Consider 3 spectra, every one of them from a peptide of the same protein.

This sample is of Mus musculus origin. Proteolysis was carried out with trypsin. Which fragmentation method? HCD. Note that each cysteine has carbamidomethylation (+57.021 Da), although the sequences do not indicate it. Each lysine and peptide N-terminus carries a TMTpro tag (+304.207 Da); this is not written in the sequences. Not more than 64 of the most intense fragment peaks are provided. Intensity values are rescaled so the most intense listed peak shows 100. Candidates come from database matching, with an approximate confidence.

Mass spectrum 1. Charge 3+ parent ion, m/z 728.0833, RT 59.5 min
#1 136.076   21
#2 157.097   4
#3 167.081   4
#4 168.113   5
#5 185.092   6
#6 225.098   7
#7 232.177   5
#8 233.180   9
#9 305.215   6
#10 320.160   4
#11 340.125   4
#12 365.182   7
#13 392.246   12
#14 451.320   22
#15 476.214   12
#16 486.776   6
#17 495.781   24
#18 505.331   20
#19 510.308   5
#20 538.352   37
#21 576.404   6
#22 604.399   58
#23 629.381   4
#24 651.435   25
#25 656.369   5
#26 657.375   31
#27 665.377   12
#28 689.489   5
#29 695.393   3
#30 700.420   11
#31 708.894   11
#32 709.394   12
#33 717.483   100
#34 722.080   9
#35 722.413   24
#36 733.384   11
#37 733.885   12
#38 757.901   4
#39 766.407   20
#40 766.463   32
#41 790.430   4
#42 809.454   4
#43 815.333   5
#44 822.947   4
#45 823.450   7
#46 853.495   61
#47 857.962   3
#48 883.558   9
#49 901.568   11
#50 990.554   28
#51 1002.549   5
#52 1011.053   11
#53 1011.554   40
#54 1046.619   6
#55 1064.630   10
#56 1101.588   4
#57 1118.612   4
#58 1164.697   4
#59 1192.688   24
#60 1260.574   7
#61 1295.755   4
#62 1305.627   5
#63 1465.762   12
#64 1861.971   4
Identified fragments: {"y1+ +K": 451.320, "y2+ +S": 538.352, "y3+ +L": 651.435, "y4+ +D": 766.463, "y5+ +S": 853.495, "y6+ +H": 990.554, "y6++": 495.781, "y7+ +Q": 1118.612, "y10+ +PSY": 1465.762, "y10++": 733.384, "b1+ +S": 392.246, "b2+ +L": 505.331, "b3+ +V": 604.399, "b4+ +L": 717.483, "b6+ +PS": 901.568, "b7+ +Y": 1064.630, "b8+ +Q": 1192.688, "b9++ +H": 665.377, "b10++ +S": 708.894, "b11++ +D": 766.407, "b12++ +L": 822.947, "y6-H2O++": 486.776, "y7-NH3+": 1101.588, "b6-H2O+": 883.558, "b7-H2O+": 1046.619, "b9-H2O++": 656.369, "b11-NH3++": 757.901, "a3+": 576.404, "a4+": 689.489, "a8+": 1164.697, "precursor-H2O+++": 722.080, "precursor-NH3+++": 722.413, "int(PS-CO)": 157.097, "int(PS-H2O)": 167.081, "int(PS)": 185.092, "int(HS)": 225.098, "int(HSD)": 340.125, "int(PSYQ)": 476.214, "imm Y": 136.076, "whole tag": 305.215, "b10++ isotope": 709.394, "y10++ isotope": 733.885, "b12++ isotope": 823.450}
Best candidate: SLVLPSYQHSDLSK
Match confidence: secure

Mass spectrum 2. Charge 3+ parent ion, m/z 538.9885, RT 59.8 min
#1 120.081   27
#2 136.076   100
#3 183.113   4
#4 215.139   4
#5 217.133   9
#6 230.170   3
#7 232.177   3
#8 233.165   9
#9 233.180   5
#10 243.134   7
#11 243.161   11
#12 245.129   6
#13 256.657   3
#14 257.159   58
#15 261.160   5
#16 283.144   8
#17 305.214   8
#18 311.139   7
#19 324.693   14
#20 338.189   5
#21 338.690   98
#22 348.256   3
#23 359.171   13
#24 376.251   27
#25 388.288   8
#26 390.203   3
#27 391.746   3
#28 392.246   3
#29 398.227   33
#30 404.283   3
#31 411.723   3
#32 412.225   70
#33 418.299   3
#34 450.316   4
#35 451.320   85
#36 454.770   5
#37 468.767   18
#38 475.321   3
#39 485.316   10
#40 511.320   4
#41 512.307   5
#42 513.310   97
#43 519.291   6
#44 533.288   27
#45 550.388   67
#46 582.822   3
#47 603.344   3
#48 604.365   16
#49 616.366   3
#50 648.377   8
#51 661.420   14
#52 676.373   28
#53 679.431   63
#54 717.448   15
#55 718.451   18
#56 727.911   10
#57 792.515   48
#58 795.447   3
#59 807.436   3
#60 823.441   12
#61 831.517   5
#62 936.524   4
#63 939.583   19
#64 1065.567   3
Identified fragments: {"y1+ +K": 451.320, "y2+ +V": 550.388, "y3+ +E": 679.431, "y4+ +L": 792.515, "y5+ +F": 939.583, "b1+ +A": 376.251, "b2+ +H": 513.310, "b2++": 257.159, "b3+ +Y": 676.373, "b3++": 338.690, "b4+ +F": 823.441, "b4++": 412.225, "b5+ +L": 936.524, "b5++": 468.767, "b6+ +E": 1065.567, "b6++": 533.288, "b7++ +V": 582.822, "y3-H2O+": 661.420, "a1+": 348.256, "a2+": 485.316, "a3+": 648.377, "a4+": 795.447, "int(LE-CO)": 215.139, "int(FL-CO)": 233.165, "int(LE)": 243.134, "int(FL)": 261.160, "int(YF-CO)": 283.144, "int(YF)": 311.139, "int(FLE)": 390.203, "imm F": 120.081, "imm Y": 136.076, "whole tag": 305.214}
Best candidate: AHYFLEVK
Match confidence: secure

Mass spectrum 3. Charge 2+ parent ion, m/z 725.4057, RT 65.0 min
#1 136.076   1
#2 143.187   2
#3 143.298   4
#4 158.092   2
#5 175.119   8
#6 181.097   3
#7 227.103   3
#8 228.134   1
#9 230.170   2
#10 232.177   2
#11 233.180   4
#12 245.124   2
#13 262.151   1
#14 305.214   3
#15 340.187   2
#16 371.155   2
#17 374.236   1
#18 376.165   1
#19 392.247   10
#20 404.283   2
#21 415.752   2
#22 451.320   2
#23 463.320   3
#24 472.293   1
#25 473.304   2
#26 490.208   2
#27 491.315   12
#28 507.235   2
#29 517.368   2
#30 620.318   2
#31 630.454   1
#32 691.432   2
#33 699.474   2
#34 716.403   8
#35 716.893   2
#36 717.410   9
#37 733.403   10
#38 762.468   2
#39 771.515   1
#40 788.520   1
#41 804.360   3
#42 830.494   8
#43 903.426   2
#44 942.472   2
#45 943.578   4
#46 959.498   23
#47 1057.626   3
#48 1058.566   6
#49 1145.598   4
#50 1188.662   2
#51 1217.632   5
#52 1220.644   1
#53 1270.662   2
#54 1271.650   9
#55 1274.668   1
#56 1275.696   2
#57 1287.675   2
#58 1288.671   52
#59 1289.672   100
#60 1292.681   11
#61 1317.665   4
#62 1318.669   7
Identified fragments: {"y1+ +R": 175.119, "y2+ +S": 262.151, "y4+ +NM": 507.235, "y5+ +L": 620.318, "y6+ +L": 733.403, "y8+ +PE": 959.498, "y9+ +V": 1058.566, "b1+ +S": 392.247, "b2+ +V": 491.315, "b4+ +PE": 717.410, "b5+ +L": 830.494, "b6+ +L": 943.578, "b7+ +N": 1057.626, "b8+ +M": 1188.662, "b9+ +S": 1275.696, "y1-NH3+": 158.092, "y2-NH3+": 245.124, "y3-NH3+": 376.165, "y4-NH3+": 490.208, "y8-NH3+": 942.472, "b2-H2O+": 473.304, "a2+": 463.320, "precursor-H2O++": 716.403, "precursor-NH3++": 716.893, "int(PEL)": 340.187, "whole tag": 305.214}
Best candidate: SVPELLNMSR
Match confidence: secure

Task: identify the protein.
Protein furry homolog (Fry, E9Q8I9).